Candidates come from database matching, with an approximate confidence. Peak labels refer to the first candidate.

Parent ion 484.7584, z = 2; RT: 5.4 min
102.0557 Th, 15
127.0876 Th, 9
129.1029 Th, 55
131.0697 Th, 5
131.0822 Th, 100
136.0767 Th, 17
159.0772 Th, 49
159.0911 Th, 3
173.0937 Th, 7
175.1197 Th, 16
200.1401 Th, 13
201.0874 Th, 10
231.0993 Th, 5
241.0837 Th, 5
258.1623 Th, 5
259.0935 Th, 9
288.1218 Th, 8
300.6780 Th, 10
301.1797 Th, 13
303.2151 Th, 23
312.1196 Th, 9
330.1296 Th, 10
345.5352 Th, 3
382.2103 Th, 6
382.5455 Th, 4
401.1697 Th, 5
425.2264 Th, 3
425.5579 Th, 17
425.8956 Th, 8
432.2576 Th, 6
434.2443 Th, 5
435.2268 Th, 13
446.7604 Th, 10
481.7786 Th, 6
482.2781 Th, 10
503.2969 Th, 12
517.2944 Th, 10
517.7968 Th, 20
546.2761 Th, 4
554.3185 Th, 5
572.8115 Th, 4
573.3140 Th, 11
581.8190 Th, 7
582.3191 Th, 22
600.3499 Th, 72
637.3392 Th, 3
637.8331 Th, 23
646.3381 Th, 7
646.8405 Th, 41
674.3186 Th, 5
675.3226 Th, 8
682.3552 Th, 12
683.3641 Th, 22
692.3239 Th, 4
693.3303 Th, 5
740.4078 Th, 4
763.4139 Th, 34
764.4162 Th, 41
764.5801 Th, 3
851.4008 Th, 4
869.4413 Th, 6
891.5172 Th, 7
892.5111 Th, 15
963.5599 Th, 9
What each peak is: 175.1197 -> y1 | 554.3185 -> y4 | 683.3641 -> y5 | 869.4413 -> y6 | 435.2268 -> y6 2+ | 258.1623 -> a2 | 102.0557 -> Imm-E | 159.0911 -> Imm-W
Sequence: VWENKHR (highly likely)
Modifications: none
Monoisotopic mass: 967.4988 Da
Precursor error: +3.6 ppm
Protein match: Adenylyl-sulfate reductase (DEACI_0465, A0A8S0XAH9)
Species: Acididesulfobacillus acetoxydans
Precursor neutral mass: 967.502 Da
Probable co-eluting peptide: SAEEAAKYPAEKR, charge 3, m/z 483.92; its peaks: 159.0772 -> b2 | 288.1218 -> b3 | 303.2151 -> y2 | 432.2576 -> y3 | 503.2969 -> y4 | 600.3499 -> y5 | 763.4139 -> y6

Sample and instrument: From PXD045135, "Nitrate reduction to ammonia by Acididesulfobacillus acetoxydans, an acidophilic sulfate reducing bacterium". The sample was sourced from Acididesulfobacillus acetoxydans. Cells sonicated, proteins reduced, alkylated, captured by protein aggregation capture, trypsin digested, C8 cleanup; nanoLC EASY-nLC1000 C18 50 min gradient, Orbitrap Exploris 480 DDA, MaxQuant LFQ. The sample: strain: DSM 29876; material: cells; medium: anoxic basal medium with glycerol and yeast extract; time: mid-exponential phase; treatment: sulfate as electron acceptor (20 mM sulfate). Cleaved with trypsin. Setup: Orbitrap Exploris 480, HCD.